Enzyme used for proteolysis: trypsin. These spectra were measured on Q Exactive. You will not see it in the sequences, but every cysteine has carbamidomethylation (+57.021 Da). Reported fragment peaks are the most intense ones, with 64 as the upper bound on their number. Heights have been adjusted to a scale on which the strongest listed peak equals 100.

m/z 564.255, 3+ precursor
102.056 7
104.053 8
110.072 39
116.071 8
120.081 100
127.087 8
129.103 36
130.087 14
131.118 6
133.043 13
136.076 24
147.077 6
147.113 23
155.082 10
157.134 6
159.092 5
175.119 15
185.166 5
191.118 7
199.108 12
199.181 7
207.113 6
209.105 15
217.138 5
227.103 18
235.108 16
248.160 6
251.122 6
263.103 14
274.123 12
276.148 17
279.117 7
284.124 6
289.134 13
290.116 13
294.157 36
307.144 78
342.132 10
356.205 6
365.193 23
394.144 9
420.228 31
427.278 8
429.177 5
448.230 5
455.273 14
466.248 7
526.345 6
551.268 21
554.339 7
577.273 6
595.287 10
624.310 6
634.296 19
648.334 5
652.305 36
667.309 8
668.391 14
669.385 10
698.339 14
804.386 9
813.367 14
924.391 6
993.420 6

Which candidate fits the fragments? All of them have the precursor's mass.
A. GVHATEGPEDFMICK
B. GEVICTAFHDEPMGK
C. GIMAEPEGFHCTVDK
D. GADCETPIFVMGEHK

Best fit: A
Looking at matched b and y ions, we get 12 for A, 2 for B, 1 for C and 2 for D.

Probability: 99%
Fragment annotation: 120.081 -> imm(F), 307.144 -> y2, 110.072 -> imm(H), 129.103 -> a2, 652.305 -> b7, 294.157 -> b3, 420.228 -> y3, 365.193 -> b4, 147.113 -> y1, 551.268 -> y4, 634.296 -> b7-H2O, 227.103 -> internal-PE, 276.148 -> b3-H2O, 235.108 -> internal-DF-CO, 209.105 -> internal-HA, 813.367 -> y6, 263.103 -> internal-DF, 698.339 -> y5, 130.087 -> y1-NH3, 290.116 -> y2-NH3, 133.043 -> imm(C(cam)), 289.134 -> y2-H2O, 199.108 -> internal-PE-CO, 274.123 -> internal-IC, 155.082 -> internal-GP, 595.287 -> b6, 342.132 -> internal-PED, 394.144 -> internal-DFM, 127.087 -> internal-GP-CO, 104.053 -> imm(M), 466.248 -> b5, 102.056 -> imm(E), 279.117 -> internal-FM, 993.420 -> b10, 924.391 -> y7-H2O, 577.273 -> b6-H2O, 251.122 -> internal-FM-CO, 624.310 -> a7, 284.124 -> internal-EGP, 448.230 -> b5-H2O